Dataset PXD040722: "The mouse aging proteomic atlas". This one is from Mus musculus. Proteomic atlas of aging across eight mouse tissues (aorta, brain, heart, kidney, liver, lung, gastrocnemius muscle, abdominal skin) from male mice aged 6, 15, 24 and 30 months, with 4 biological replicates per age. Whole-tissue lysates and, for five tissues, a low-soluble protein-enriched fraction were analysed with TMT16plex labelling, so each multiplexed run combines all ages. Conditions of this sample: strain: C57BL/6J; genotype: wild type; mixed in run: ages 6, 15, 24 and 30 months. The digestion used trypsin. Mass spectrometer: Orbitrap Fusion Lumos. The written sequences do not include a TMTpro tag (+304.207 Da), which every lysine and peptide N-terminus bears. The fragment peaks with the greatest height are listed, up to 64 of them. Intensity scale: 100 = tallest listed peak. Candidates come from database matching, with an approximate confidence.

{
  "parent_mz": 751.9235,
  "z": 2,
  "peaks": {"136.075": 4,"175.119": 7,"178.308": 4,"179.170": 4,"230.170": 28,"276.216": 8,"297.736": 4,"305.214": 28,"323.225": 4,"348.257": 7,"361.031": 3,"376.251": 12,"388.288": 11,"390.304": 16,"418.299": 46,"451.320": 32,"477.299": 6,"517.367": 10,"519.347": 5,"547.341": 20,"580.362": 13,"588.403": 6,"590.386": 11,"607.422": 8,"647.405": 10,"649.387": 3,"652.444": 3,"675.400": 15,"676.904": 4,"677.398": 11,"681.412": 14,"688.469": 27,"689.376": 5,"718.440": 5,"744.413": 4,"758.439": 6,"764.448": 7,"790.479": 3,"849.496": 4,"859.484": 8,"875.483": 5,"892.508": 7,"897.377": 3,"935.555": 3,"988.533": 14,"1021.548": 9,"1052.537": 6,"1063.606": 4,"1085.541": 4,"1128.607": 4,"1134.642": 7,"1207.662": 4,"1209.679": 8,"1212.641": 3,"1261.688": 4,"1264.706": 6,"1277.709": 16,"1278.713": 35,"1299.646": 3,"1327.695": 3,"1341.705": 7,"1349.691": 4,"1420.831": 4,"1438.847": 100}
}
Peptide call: LEQM[Oxidation]TEK, 0.99
Mods: oxidation on M4; Theoretical neutral mass: 1501.8307 Da; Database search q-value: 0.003; Protein's organism: Mus musculus
Peak annotations: 305.21: cleaved tag, 390.30: a1+, 418.30: b1+, 451.32: y1+, 519.35: a2+, 547.34: b2+, 580.36: y2+, 647.41: a3+, 675.40: b3+, 681.41: y3+, 758.44: b4-CH4SO+, 764.45: y4-CH4SO+, 859.48: b5-CH4SO+, 892.51: y5-CH4SO+, 988.53: b6-CH4SO+, 1021.55: y6-CH4SO+, 1085.54: y6+